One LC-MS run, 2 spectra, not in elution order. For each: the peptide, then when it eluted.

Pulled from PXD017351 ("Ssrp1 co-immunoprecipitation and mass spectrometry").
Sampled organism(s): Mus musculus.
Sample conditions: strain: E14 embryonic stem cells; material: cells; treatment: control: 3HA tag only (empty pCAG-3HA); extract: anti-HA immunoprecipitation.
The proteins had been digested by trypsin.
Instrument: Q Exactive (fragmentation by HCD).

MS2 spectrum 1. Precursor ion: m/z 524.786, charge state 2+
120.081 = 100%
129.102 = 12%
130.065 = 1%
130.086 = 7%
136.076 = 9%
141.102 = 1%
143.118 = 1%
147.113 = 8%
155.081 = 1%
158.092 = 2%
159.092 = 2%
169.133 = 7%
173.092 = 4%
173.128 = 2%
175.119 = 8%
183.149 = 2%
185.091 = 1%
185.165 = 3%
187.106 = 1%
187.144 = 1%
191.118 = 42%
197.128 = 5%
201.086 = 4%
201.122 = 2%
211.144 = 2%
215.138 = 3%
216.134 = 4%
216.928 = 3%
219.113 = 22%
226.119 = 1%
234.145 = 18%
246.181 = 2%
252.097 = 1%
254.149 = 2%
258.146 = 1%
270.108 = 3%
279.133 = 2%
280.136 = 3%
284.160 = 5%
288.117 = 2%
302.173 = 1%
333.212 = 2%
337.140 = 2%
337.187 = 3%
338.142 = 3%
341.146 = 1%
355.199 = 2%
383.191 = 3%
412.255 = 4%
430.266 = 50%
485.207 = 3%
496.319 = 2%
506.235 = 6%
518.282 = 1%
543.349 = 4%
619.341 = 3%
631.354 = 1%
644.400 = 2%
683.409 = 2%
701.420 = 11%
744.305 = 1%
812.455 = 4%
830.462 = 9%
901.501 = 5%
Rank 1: FAEGTLPVSK (prob. 99%)
Explained peaks: {"y1": 147.113, "y2": 234.145, "y3": 333.212, "y4": 430.266, "y5": 543.349, "y6": 644.400, "y7": 701.420, "y8": 830.462, "y9": 901.501, "b2": 219.113, "y1-H2O": 129.102, "y1-NH3": 130.086, "y2-H2O": 216.134, "y4-H2O": 412.255, "y7-H2O": 683.409, "y8-H2O": 812.455, "a2": 191.118, "internal PV-CO": 169.133, "internal AE-CO": 173.092, "internal LP-CO": 183.149, "internal VS": 187.106, "internal TL-CO": 187.144, "internal PV": 197.128, "internal AE": 201.086, "internal LP": 211.144, "internal TL": 215.138, "internal EGT-H2O": 270.108, "internal PVS": 284.160, "internal EGT": 288.117, "Imm-F": 120.081}
Eluted at 18.1 min

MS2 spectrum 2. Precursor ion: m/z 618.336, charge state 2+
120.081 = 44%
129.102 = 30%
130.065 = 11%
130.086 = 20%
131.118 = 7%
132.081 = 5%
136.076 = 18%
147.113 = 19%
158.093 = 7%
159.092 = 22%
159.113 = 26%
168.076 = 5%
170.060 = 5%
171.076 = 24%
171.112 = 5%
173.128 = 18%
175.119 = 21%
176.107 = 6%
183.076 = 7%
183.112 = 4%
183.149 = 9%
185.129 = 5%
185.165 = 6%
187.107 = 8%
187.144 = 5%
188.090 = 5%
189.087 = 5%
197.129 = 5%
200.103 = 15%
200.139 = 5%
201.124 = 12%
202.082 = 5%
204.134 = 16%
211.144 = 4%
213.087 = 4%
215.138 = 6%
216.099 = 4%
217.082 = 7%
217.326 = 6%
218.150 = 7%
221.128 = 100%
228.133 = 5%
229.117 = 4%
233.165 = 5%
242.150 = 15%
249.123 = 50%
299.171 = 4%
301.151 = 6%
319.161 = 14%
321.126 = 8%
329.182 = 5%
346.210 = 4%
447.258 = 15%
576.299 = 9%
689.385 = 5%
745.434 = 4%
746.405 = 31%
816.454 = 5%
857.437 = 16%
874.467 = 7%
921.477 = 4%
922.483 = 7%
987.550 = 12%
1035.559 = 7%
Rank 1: TFLQGLETQAK (prob. 99%)
Explained peaks: {"y1": 147.113, "y2": 218.150, "y3": 346.210, "y4": 447.258, "y5": 576.299, "y6": 689.385, "y7": 746.405, "y8": 874.467, "y9": 987.550, "b2": 249.123, "y1-H2O": 129.102, "y1-NH3": 130.086, "y2-H2O": 200.139, "y2-NH3": 201.124, "y3-NH3": 329.182, "y8-NH3": 857.437, "a2": 221.128, "internal GL": 171.112, "internal QA": 200.103, "internal LQ": 242.150, "internal LQG": 299.171, "internal TQA": 301.151, "Imm-F": 120.081}
Eluted at 24.4 min